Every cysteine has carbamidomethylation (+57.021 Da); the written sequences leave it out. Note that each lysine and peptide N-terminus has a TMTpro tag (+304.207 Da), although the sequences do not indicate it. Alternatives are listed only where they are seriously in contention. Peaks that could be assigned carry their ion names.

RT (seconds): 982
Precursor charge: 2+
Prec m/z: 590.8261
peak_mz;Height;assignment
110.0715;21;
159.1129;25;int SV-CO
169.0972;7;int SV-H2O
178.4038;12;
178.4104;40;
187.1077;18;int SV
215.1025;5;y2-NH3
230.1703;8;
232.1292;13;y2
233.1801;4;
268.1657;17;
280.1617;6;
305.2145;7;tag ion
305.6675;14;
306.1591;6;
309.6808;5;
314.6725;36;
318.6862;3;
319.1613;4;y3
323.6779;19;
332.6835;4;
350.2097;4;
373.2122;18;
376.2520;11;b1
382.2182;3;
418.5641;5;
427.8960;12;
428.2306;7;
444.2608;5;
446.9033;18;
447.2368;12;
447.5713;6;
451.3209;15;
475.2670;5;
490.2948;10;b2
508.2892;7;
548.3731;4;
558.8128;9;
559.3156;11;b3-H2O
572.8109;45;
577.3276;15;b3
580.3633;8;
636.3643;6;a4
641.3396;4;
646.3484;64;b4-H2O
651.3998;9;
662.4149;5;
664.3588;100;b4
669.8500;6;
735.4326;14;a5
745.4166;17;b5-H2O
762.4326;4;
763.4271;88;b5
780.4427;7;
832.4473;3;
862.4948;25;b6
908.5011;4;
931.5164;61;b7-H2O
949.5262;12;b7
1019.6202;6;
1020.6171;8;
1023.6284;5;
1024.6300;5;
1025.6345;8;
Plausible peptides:
* ANSSVVSVN (0.99)
PTMs: only the fixed ones | Mass error: -3.7 ppm | Matched intensity: 53% | Precursor neutral mass: 1179.638 Da | Peptide ends: one end was not made by the enzyme | Residues the ladder does not order: V8-N9

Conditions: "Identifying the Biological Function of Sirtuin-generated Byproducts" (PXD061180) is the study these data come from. Origin (species): Homo sapiens. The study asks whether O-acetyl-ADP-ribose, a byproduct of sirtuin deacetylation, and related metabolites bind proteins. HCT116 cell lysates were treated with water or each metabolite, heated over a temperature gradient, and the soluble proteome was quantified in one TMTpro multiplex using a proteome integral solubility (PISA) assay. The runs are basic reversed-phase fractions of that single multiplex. Sample details: strain: HCT116; material: cell lysate; extract: soluble fraction after 48-58 °C heat gradient; multiplexed treatments: water control, O-acetyl-ADP-ribose, ADP-ribose, nicotinamide, NAD, AMP (1 mM each). Protease used: trypsin. Fragmentation: HCD; instrument: Orbitrap Fusion Lumos.